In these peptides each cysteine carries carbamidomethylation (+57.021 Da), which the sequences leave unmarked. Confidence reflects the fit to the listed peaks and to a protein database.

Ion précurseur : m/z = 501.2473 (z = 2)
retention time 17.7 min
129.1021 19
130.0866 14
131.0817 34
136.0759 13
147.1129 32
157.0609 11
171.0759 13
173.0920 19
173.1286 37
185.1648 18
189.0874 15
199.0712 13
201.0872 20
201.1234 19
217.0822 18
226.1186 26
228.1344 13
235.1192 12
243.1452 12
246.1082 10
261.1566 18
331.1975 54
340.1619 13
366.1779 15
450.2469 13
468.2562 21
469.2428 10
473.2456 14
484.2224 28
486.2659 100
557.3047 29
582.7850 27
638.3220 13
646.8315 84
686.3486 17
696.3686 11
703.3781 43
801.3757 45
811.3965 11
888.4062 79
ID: ISDEAPQNK, probability 0.99
Molecular formula: C41H68N12O17; Mass error: -2.5 ppm; Intensity explained: 46%; Backbone bonds with an ion: 7 of 8; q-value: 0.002; Taxon: Trichoplusia ni
What each peak is:
129.1021 19 (y1-H2O)
130.0866 14 (y1-NH3)
131.0817 34 (n/a)
136.0759 13 (n/a)
147.1129 32 (y1)
157.0609 11 (n/a)
171.0759 13 (n/a)
173.0920 19 (n/a)
173.1286 37 (a2)
185.1648 18 (n/a)
189.0874 15 (n/a)
199.0712 13 (n/a)
201.0872 20 (n/a)
201.1234 19 (b2)
217.0822 18 (n/a)
226.1186 26 (n/a)
228.1344 13 (n/a)
235.1192 12 (n/a)
243.1452 12 (y2-H2O)
246.1082 10 (n/a)
261.1566 18 (y2)
331.1975 54 (n/a)
340.1619 13 (int PQN)
366.1779 15 (n/a)
450.2469 13 (n/a)
468.2562 21 (y4-H2O)
469.2428 10 (y4-NH3)
473.2456 14 (n/a)
484.2224 28 (n/a)
486.2659 100 (y4)
557.3047 29 (y5)
582.7850 27 (n/a)
638.3220 13 (n/a)
646.8315 84 (n/a)
686.3486 17 (y6)
696.3686 11 (n/a)
703.3781 43 (n/a)
801.3757 45 (y7)
811.3965 11 (n/a)
888.4062 79 (y8)

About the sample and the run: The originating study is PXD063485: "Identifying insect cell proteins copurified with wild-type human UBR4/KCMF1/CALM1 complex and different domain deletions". Organism: Trichoplusia ni. The sample: strain: High Five cells; material: purified recombinant human UBR4/KCMF1/CALM1 complex with copurified insect proteins; extract: HisTrap affinity and size-exclusion purification. Digestion of the proteins employed trypsin. MS2 spectra: HCD, acquired on Orbitrap Exploris 480.